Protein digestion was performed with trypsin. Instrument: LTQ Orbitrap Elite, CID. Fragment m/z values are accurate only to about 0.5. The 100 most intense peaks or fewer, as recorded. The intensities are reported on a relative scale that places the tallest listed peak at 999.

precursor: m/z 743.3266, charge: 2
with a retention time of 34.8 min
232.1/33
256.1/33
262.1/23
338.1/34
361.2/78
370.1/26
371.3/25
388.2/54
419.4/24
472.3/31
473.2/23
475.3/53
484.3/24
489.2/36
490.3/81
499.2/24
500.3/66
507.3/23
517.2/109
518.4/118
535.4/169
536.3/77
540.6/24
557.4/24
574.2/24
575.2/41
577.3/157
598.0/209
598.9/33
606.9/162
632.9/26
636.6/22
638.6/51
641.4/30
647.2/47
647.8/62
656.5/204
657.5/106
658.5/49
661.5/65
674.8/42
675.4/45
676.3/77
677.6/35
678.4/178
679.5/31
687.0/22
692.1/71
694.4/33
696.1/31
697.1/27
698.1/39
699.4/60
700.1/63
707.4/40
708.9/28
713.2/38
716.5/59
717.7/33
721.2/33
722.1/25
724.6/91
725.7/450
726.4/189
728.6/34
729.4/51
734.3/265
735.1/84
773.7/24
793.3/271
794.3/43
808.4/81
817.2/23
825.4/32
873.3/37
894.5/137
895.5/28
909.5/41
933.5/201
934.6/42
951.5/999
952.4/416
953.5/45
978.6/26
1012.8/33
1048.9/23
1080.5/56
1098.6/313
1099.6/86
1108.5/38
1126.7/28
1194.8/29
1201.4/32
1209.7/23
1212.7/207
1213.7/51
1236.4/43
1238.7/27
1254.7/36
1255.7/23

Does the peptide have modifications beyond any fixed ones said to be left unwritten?
No.

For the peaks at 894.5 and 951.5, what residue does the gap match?
Taking the difference yields 57.0, in agreement with glycine (G), residue mass 57.0.

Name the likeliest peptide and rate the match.
SSVNFGTDTSEEGR - 0.99

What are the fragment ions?
951.5  y(9)
952.4  y(9) 13C
1098.6  y(10)
793.3  y(7)
734.3  p-H2O++
598.0  y(11)-H2O++
1212.7  y(11)
656.5  y(12)++
933.5  y(9)-H2O
678.4  y(6)
535.4  b(5)
606.9  y(11)++
577.3  y(5)
894.5  y(8)
518.4  b(5)-NH3
517.2  b(5)-H2O
1099.6  y(10) 13C
808.4  b(8)
490.3  y(4)
361.2  y(3)
676.3  b(7)-NH3
536.3  b(5) 13C
1080.5  y(10)-H2O
388.2  b(4)
1213.7  y(11) 13C
675.4  b(7)-H2O
794.3  y(7) 13C
934.6  y(9)-H2O 13C
909.5  b(9)
575.2  b(6)-NH3
1108.5  b(11)-NH3
1254.7  b(12)
256.1  b(3)-H2O
232.1  y(2)
472.3  y(4)-H2O
679.5  y(6) 13C
895.5  y(8) 13C
370.1  b(4)-H2O
507.3  a(5)
1255.7  b(12) 13C

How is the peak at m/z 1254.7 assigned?
The signal at m/z 1254.7 corresponds to b(12), namely the first 12 residues (SSVNFGTDTSEE), charge 1+.

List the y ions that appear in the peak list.
y2, y3, y4, y5, y6, y7, y8, y9, y10, y11 and y12.

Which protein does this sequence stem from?
Anaerobic ribonucleoside triphosphate reductase (nrdD, A0AB74R8P0), residues 359 to 372 (not unique: other genes encoding it, 1).